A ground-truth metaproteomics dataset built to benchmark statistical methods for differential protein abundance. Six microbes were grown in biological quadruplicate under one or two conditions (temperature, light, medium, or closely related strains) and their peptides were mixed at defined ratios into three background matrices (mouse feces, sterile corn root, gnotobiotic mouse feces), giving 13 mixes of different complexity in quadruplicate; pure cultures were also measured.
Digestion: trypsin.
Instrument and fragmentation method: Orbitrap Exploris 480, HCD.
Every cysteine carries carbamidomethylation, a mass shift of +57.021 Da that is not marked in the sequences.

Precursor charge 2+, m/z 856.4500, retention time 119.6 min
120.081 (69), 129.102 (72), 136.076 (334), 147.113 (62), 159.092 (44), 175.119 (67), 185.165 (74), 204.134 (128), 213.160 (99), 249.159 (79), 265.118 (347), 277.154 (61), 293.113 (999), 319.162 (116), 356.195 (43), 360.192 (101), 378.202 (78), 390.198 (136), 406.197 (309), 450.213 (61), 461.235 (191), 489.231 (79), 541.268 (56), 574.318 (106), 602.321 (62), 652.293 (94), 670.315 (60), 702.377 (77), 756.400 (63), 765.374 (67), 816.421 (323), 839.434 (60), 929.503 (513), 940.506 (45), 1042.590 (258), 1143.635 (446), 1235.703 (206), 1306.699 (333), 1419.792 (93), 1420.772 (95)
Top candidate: YEIYTIINQLAADGK
Estimated confidence: 0.99
PTMs: none; Formula: C78H122N18O25; Theoretical neutral mass: 1710.8829 Da; Intensity explained: 81%; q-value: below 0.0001
Peaks accounted for:
129.102: y1-H2O
136.076: Imm-Y
147.113: y1
204.134: y2
249.159: internal IY-CO
265.118: a2
277.154: internal IY
293.113: b2
319.162: y3
356.195: internal INQ
378.202: a3
390.198: y4
406.197: b3
461.235: y5
574.318: y6
652.293: b5-H2O
702.377: y7
765.374: b6-H2O
816.421: y8
929.503: y9
1042.590: y10
1143.635: y11
1306.699: y12
1419.792: y13